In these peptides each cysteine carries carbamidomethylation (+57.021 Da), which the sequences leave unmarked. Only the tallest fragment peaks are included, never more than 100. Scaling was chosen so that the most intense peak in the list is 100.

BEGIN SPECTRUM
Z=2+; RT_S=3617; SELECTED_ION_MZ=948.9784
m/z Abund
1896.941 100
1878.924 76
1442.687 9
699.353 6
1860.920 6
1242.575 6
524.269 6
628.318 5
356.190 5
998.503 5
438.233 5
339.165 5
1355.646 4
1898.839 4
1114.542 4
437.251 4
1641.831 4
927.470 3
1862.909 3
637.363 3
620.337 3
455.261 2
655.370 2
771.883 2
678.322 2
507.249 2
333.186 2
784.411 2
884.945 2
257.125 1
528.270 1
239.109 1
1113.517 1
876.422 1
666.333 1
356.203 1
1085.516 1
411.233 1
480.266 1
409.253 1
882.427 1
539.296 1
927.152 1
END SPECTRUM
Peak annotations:
* 333.186 = y2+ +WK
* 628.318 = y5+ +TGH
* 699.353 = y6+ +A
* 927.470 = y8+ +DL
* 998.503 = y9+ +A
* 1113.517 = y10+ +D
* 1242.575 = y11+ +E
* 1355.646 = y12+ +I
* 678.322 = y12++
* 1442.687 = y13+ +S
* 884.945 = y16++ +QVV
* 257.125 = b2+ +QQ
* 356.190 = b3+ +V
* 455.261 = b4+ +V
* 655.370 = b6+ +SI
* 784.411 = b7+ +E
* 1085.516 = b10+ +DAD
* 876.422 = y16-NH3++
* 339.165 = b3-NH3+
* 437.251 = b4-H2O+
* 438.233 = b4-NH3+
* 637.363 = b6-H2O+
* 882.427 = b8-NH3+
* 1896.941 = prec+
Interpretation: QQVVSIEDADLATGHWK - 0.99
Calculated mass: 1895.9377 Da | Precursor error: +2.4 ppm | Intensity explained: 60% | Bonds covered: 13 of 16 | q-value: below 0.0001 | Precursor neutral mass: 1895.942 Da

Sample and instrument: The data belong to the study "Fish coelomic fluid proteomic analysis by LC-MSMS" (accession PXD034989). Digestion was done with trypsin. MS instrument: timsTOF Pro.